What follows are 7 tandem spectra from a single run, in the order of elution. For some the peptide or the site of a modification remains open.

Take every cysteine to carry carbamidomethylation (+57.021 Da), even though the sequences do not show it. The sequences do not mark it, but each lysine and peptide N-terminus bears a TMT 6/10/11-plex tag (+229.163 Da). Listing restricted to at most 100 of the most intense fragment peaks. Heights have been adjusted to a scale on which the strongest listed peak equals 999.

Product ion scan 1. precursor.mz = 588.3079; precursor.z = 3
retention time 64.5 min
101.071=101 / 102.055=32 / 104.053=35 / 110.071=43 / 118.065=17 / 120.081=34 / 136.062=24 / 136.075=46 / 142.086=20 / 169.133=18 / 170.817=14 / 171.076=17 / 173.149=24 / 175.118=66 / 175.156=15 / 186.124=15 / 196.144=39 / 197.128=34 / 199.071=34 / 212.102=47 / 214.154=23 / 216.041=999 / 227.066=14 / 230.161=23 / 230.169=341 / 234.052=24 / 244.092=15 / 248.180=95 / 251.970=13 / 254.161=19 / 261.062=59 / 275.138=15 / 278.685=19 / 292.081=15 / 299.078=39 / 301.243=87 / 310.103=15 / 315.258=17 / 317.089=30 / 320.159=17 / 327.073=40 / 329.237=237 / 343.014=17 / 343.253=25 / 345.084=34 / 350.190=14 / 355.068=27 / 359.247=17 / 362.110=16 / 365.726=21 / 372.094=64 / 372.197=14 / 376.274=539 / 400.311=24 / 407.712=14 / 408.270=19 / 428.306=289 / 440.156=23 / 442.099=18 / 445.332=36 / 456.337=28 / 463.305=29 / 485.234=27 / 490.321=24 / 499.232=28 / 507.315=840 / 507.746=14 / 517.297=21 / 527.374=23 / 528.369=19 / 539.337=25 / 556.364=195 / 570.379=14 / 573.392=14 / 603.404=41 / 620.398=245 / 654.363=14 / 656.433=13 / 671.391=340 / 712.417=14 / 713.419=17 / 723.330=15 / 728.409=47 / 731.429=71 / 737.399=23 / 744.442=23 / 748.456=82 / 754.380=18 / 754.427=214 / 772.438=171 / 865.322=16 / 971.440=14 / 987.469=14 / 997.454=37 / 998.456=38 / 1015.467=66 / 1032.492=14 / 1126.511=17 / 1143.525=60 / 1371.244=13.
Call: VVQDTY(ph)QIMK (0.90)
PTMs: phosphorylation on Y6 | Explained intensity: 77% | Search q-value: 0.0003 | Precursor neutral mass: 1761.902 Da
What each peak is: imm Y(ph) 216.041, y2 507.315, y1 376.274, intact tag 230.169, b4 671.391, b2 428.306, y3 620.398, b1 329.237, b5-H2O 754.427, b3 556.364, b5 772.438, imm Q 101.071, a1 301.243, y4 748.456, y4-NH3 731.429, b6 1015.467, int(Y(ph)Q) 372.094, b7 1143.525, imm Y 136.075, int(TY(ph)-H2O) 327.073, b6-H2O 13C 998.456, b6-H2O 997.454, imm M 104.053, int(TY(ph)) 345.084, int(TY(ph)-CO) 317.089, b3-NH3 539.337, a2 400.311, a5 744.442, a3 528.369, y2^2 254.161, y1-NH3 359.247, int(QD) 244.092, b4-NH3 654.363, a6 987.469

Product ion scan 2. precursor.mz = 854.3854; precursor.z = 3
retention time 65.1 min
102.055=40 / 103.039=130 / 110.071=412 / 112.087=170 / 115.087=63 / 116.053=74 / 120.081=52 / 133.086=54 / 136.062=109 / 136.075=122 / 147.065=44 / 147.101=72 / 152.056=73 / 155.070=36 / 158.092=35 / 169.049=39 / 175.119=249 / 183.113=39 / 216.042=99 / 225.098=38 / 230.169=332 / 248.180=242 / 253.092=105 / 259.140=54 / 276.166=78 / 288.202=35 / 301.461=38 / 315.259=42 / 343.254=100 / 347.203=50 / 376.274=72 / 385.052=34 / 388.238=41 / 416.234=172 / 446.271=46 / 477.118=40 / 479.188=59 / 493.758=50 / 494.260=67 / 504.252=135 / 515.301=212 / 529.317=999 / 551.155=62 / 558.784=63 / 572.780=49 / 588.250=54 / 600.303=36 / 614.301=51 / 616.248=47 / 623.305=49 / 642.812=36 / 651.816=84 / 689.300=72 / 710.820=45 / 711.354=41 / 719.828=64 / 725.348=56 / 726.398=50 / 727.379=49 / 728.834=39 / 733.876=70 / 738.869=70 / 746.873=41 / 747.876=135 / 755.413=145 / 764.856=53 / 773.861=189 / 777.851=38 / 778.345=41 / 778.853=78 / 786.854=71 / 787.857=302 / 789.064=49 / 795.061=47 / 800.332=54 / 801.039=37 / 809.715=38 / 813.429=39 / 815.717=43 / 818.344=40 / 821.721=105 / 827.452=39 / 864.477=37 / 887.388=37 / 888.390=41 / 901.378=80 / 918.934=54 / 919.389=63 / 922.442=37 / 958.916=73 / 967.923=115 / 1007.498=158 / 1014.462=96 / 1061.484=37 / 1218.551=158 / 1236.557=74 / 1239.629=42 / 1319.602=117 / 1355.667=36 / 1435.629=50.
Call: IADPEHDHTGFLT(ph)EY(ph)VATR (0.99)
PTMs: phosphorylation on T13 and phosphorylation on Y15 | Explained intensity: 54% | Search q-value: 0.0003 | Precursor neutral mass: 2560.134 Da
What each peak is: b3 529.317, imm H 110.071, intact tag 230.169, y1 175.119, imm R-NH3 112.087, y10-H3PO4 1218.551, b7 1007.498, b5 755.413, b7^2 504.252, imm Y 136.075, y11-H3PO4 1319.602, y16-H3PO4^2 967.923, prec-H3PO4^3 821.721, int(HD) 253.092, b1 343.254, imm Y(ph) 216.042, y8-H3PO4 1014.462, b10^2 651.816, y7-H3PO4 901.378, y2 276.166, y5 689.300, y15-H3PO4^2 919.389, int(DPEH) 479.188, b11^2 725.348, y6-H2O 800.332, y2-NH3 259.140, imm F 120.081, b9-H2O^2 614.301, y3 347.203, b8^2 572.780, b9^2 623.305, int(PEHDH) 616.248, y4 446.271, a1 315.259, y6 818.344, imm E 102.055, y12-H3PO4^2 728.834, int(HD-CO) 225.098, b10-H2O^2 642.812, y1-NH3 158.092

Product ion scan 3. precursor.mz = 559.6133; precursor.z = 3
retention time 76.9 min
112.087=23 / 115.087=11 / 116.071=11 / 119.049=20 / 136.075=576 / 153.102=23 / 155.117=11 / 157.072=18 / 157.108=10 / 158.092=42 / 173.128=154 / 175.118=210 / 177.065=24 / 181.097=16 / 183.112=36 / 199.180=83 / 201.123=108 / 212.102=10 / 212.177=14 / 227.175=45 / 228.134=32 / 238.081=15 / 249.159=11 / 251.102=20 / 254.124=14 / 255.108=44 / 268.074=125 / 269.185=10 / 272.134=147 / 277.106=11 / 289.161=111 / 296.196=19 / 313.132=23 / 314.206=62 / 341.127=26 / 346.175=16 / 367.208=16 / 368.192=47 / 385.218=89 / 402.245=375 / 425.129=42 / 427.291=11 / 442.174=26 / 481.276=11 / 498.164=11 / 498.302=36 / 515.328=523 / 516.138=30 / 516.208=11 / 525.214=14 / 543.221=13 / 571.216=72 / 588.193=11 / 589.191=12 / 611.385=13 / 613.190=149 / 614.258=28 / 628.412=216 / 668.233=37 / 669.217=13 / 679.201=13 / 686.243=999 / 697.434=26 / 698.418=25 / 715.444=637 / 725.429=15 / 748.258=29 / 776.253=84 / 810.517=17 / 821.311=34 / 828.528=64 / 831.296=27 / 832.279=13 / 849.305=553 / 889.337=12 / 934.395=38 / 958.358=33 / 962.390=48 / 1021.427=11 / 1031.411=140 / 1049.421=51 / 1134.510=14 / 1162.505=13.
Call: no peptide assigned
Precursor neutral mass: 1675.818 Da

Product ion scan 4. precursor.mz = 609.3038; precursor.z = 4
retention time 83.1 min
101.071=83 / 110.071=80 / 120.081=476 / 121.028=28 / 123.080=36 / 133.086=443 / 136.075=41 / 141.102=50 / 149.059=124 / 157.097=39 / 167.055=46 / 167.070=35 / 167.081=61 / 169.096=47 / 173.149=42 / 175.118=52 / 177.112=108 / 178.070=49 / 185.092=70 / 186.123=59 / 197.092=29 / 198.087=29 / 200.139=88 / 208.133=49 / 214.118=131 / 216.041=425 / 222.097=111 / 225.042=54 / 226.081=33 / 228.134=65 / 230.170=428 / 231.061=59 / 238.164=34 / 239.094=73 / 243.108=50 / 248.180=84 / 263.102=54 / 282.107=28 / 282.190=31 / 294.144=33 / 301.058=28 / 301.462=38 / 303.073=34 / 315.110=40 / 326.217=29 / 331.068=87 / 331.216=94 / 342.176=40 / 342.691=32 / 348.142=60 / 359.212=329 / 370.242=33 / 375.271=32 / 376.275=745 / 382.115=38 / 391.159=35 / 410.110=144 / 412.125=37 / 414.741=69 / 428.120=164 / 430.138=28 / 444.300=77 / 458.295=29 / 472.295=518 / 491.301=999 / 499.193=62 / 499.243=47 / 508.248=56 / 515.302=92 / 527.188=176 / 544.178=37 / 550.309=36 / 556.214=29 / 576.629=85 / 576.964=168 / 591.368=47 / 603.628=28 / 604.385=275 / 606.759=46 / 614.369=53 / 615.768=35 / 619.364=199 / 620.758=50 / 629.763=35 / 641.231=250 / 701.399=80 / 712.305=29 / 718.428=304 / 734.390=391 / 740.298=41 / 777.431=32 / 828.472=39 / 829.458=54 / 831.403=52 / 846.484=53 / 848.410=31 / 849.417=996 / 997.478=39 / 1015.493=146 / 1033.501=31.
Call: ELFDDPSY(ph)VNVQNLDK (0.85); or ELFDDPS(ph)YVNVQNLDK (0.15)
PTMs: phosphorylation on Y8 | Explained intensity: 74% | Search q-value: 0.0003 | Precursor neutral mass: 2433.186 Da
What each peak is, taking the likeliest candidate: y2 491.301, b5 849.417, y1 376.275, b2 472.295, imm F 120.081, intact tag 230.170, imm Y(ph) 216.041, b4 734.390, b1 359.212, y4 718.428, y3 604.385, int(PSY(ph)VN) 641.231, b3 619.364, int(PSY(ph)V) 527.188, int(PSY(ph)) 428.120, b7-H2O 1015.493, int(PSY(ph)-H2O) 410.110, int(VN) 214.118, a1 331.216, int(VQ-CO) 200.139, int(SY(ph)) 331.068, imm Q 101.071, y4-NH3 701.399, a2 444.300, int(PS) 185.092, y5-H2O^2 414.741, int(VQ) 228.134, int(PS-H2O) 167.081, int(VN-CO) 186.123, int(DD) 231.061, y5-NH3 829.458, int(FD) 263.102, y5 846.484, b5-H2O 831.403, int(QN) 243.108, a3 591.368, imm Y 136.075, int(PSY(ph)VNV) 740.298, int(NVQ) 342.176, y5-H2O 828.472, int(PS-CO) 157.097, int(SY(ph)VN) 544.178, int(SY(ph)V-H2O) 412.125, int(SY(ph)-CO) 303.073, b7 1033.501, int(Y(ph)VNV) 556.214, int(SY(ph)V) 430.138

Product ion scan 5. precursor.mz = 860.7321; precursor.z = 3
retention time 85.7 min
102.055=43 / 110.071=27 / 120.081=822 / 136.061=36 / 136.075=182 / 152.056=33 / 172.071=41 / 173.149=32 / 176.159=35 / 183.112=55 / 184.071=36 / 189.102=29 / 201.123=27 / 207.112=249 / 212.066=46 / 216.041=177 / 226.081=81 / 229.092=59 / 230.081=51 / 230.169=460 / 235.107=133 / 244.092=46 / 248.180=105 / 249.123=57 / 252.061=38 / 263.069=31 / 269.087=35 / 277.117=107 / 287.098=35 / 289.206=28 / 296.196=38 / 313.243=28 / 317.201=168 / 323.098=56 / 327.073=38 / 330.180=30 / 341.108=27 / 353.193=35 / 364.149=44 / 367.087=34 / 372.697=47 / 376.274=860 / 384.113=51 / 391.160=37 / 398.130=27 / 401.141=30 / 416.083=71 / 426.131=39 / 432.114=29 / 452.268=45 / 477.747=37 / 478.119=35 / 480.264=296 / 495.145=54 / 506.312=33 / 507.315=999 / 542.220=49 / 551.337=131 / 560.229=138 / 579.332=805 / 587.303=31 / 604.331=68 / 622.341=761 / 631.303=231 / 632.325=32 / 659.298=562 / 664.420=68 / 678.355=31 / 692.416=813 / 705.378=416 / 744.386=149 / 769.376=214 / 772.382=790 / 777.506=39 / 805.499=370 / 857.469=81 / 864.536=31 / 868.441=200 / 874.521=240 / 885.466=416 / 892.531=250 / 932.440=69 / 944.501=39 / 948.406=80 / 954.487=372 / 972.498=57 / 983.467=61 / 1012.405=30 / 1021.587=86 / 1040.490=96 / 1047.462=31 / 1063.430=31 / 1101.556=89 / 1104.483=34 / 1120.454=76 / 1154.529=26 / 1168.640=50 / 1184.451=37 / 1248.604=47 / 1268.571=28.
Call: SY(ph)VILSFENNGDYM(ox)DMK (0.75); or SYVILS(ph)FENNGDYM(ox)DMK (0.15); or SYVILSFENNGDY(ph)M(ox)DMK (0.05)
Precursor neutral mass: 2579.174 Da
What each peak is, taking the likeliest candidate: y2 507.315, y1 376.274, imm F 120.081, b4 772.382, y3 622.341, b3 659.298, intact tag 230.169, y4-CH4SO 705.378, b5 885.466, b6-H2O 954.487, int(SF-CO) 207.112, a3 631.303, y4 769.376, y5-CH4SO 868.441, imm Y 136.075, imm Y(ph) 216.041, b1 317.201, a4 744.386, b2 560.229, int(SF) 235.107, int(FE) 277.117, y7-CH4SO 1040.490, b7-H2O 1101.556, int(EN-H2O) 226.081, a5 857.469, y5 932.440, y3-H2O 604.331, y6-CH4SO 983.467, int(NN) 229.092, b6 972.498, int(FE-CO) 249.123, int(LS-H2O) 183.112, b2-H2O 542.220, b8 1248.604, int(EN) 244.092, int(SFE) 364.149, imm E 102.055, int(NG) 172.071, int(DYM(ox)) 426.131, a6 944.501, int(FEN) 391.160, int(NGD) 287.098, y7 1104.483, int(M(ox)D) 263.069, y6 1047.462, int(NNGD) 401.141, y9-CH4SO 1268.571, a1 289.206, int(LS) 201.123, y8-CH4SO 1154.529

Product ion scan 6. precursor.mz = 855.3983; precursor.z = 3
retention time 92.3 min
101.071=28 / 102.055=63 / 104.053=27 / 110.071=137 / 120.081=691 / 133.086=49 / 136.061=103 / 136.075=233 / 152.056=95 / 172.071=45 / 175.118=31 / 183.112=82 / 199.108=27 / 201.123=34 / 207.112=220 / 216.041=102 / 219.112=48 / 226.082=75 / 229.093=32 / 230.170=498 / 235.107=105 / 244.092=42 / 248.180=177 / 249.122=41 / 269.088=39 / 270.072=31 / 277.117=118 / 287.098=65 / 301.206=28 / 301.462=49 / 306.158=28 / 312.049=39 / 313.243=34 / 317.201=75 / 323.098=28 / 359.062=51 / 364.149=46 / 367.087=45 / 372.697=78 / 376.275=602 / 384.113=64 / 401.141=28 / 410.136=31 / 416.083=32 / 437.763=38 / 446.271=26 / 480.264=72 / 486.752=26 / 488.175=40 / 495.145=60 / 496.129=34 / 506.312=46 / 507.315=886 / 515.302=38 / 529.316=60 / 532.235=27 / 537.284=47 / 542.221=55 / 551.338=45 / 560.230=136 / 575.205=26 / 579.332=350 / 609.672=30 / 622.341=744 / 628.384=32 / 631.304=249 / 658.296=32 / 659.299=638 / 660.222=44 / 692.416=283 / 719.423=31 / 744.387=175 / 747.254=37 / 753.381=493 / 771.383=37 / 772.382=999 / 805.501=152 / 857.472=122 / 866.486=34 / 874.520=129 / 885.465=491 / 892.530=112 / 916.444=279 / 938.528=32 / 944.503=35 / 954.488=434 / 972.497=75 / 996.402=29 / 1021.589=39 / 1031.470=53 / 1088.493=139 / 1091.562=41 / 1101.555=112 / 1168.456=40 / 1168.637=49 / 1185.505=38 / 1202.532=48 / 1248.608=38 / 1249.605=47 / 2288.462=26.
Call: SY(ph)VILSFENNGDYMDMK (0.95); or SYVILS(ph)FENNGDYMDMK (0.05)
PTMs: phosphorylation on Y2 | Explained intensity: 74% | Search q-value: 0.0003 | Precursor neutral mass: 2563.173 Da
What each peak is, taking the likeliest candidate: b4 772.382, y2 507.315, y3 622.341, imm F 120.081, b3 659.299, y1 376.275, intact tag 230.170, y4 753.381, b5 885.465, b6-H2O 954.488, y5 916.444, a3 631.304, imm Y 136.075, int(SF-CO) 207.112, a4 744.387, y7 1088.493, b2 560.230, a5 857.472, int(FE) 277.117, b7-H2O 1101.555, int(SF) 235.107, imm Y(ph) 216.041, int(LS-H2O) 183.112, int(EN-H2O) 226.082, b6 972.497, b1 317.201, int(NGD) 287.098, imm E 102.055, b2-H2O 542.221, y6 1031.470, y8 1202.532, b8 13C 1249.605, int(SFE) 364.149, int(NG) 172.071, int(EN) 244.092, int(FE-CO) 249.122, b8 1248.608, y8-NH3 1185.505, a6 944.503, int(LS) 201.123, int(NN) 229.093, int(DYM) 410.136, int(NNGD) 401.141, imm M 104.053, a2 532.235

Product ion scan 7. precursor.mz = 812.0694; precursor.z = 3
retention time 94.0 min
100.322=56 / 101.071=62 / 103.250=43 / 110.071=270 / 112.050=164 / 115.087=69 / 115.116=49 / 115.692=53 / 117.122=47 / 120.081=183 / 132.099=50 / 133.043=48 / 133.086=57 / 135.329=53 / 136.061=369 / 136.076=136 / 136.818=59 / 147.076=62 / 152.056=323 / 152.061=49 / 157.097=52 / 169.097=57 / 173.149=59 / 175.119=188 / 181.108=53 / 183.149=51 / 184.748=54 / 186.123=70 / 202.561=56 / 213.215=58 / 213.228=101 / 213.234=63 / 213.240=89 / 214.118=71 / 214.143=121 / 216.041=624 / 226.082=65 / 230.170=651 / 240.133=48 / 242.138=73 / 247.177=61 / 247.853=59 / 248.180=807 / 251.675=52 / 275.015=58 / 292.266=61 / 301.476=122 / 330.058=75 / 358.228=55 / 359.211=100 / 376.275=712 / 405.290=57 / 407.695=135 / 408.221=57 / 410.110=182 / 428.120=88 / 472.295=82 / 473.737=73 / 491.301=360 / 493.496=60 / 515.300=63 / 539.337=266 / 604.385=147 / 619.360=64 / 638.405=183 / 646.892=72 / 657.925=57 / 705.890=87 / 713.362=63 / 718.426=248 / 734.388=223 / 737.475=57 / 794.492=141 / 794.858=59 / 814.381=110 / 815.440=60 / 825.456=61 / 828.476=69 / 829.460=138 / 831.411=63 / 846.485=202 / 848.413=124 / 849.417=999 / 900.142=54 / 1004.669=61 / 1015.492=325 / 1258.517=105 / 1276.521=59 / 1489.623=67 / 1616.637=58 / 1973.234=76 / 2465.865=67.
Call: ELFDDPSY(ph)VNVQNLDK (0.98)
PTMs: phosphorylation on Y8 | Explained intensity: 47% | Precursor neutral mass: 2433.186 Da
What each peak is: b5 849.417, y1 376.275, intact tag 230.170, imm Y(ph) 216.041, y2 491.301, b7-H2O 1015.492, y4 718.426, b4 734.388, y5 846.485, imm F 120.081, int(PSY(ph)-H2O) 410.110, y3 604.385, y5-NH3 829.460, imm Y 136.076, b8-H2O 1258.517, b1 359.211, int(PSY(ph)) 428.120, b2 472.295, y5-H2O 828.476, b3 619.360, b5-H2O 831.411, imm Q 101.071, b8 1276.521

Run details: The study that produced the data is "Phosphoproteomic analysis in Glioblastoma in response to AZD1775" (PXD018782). Sample organism: Homo sapiens. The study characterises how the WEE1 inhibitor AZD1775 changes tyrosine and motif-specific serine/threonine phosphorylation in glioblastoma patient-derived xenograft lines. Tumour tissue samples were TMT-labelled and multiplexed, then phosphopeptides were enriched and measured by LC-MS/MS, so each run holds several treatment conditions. Proteolysis was carried out with trypsin. Precursors were fragmented using HCD.